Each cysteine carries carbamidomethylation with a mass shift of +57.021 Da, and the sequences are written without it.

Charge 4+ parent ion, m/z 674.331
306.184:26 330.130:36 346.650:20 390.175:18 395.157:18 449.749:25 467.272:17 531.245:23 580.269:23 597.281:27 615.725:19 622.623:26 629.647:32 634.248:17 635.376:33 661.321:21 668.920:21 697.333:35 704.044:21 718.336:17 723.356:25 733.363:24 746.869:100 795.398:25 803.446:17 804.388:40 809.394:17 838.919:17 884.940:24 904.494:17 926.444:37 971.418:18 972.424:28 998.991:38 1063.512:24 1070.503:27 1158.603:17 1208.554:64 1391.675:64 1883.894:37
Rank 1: APVDDVTLDYLTALHVAAHCGHYR (confidence 90%)
Modifications: only the fixed ones
Chemical formula: C119H180N34O36S
Monoisotopic mass: 2693.3020 Da
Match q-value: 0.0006
Taxon: Mus musculus
Precursor neutral mass: 2693.295 Da
Assigned peaks:
y13++ 746.869
y12+ 1391.675
y17++ 998.991
y16+ 1883.894
b9+ 926.444
internal VDD 330.130
y9+ 1070.503
b6+ 597.281
y15++ 884.940
y5++ 346.650
y8+ 971.418

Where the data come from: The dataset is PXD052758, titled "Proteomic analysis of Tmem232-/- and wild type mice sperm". Origin (species): Mus musculus. For digestion, trypsin was used. Recorded on timsTOF Pro. These are deconvoluted peaks, so an ion of higher charge, the precursor included, can appear at its 1+ m/z.